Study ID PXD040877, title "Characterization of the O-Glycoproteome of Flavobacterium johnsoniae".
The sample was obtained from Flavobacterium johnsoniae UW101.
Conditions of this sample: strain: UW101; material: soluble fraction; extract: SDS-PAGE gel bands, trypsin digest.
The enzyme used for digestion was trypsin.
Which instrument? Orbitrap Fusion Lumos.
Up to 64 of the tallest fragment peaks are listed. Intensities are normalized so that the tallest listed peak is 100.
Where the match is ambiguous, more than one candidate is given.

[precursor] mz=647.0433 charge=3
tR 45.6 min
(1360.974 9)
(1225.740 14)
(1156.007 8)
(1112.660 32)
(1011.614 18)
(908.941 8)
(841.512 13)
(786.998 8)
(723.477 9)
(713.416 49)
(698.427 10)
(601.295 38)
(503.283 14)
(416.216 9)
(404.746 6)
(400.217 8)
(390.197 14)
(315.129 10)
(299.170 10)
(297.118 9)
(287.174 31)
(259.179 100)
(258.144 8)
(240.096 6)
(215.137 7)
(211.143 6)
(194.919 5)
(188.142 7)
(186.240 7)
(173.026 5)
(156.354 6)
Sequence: [Delta:H(2)C(2)]-LFEQGIITGIKPILNEK - highly likely, 90%
Mods: an acetaldehyde adduct on the N-terminus | Error: -5.6 ppm | Matched intensity: 81% | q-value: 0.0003 | Protein match: Transcriptional regulator, AsnC family (Fjoh_4658, A5FAV6) | Location: 44-60 | Taxon: Flavobacterium johnsoniae | Observed mass: 1938.108 Da | Order not shown by the fragments: L1-F2, G9-I10, P12-I13, N15-K17
What each peak is: 259.179 = a2 | 713.416 = y6 | 601.295 = b5 | 1112.660 = y10 | 287.174 = b2 | 1011.614 = y9 | 1225.740 = y11 | 390.197 = y3 | 503.283 = y4 | 841.512 = y7 | 315.129 = internal EQG | 698.427 = y13^2+ | 299.170 = internal QGI | 416.216 = b3 | 297.118 = internal EQG-18 | 258.144 = y2-18 | 215.137 = internal IT | 211.143 = internal PI